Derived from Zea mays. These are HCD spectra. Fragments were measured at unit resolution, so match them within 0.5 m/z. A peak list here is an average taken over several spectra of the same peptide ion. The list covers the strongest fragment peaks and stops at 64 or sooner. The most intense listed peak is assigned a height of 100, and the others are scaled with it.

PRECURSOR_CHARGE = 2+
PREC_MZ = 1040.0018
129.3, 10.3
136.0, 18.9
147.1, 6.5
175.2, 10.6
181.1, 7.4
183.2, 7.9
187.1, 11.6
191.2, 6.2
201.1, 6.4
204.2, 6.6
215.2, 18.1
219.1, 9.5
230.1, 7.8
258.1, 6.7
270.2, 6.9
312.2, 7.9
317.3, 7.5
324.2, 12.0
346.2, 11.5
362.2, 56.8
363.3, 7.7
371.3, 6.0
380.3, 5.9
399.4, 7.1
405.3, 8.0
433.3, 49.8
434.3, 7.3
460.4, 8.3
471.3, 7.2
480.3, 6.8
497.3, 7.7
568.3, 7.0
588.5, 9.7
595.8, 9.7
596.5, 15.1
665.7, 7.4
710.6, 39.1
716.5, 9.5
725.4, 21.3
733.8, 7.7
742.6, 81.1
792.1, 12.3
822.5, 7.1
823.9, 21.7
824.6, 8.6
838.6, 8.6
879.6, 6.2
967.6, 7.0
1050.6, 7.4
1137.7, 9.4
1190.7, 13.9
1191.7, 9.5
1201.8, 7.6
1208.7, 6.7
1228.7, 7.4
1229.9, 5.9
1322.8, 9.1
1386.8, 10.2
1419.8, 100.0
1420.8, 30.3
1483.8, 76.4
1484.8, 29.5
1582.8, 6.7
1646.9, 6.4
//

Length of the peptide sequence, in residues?
Peptide length = 19 residues.

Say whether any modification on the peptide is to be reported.
Yes, it is modified: oxidation on M11.

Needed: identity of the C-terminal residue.
Residue: arginine (R).

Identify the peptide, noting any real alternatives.
DVFAYPGGASM[Oxidation]EIHQALTR (confident, 99%)

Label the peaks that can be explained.
136.0,imm(Y)
175.2,y1
187.1,a2
215.2,b2
362.2,b3
363.3,b3 iso1
371.3,y3-H2O
405.3,a4
433.3,b4
434.3,b4 iso1
460.4,y4
568.3,a5
588.5,y5
596.5,b5
665.7,y12²⁺
725.4,y6
742.6,y14²⁺
823.9,y15²⁺
838.6,y7
967.6,y8
1201.8,y10
1386.8,y13
1483.8,y14
1484.8,y14 iso1
1646.9,y15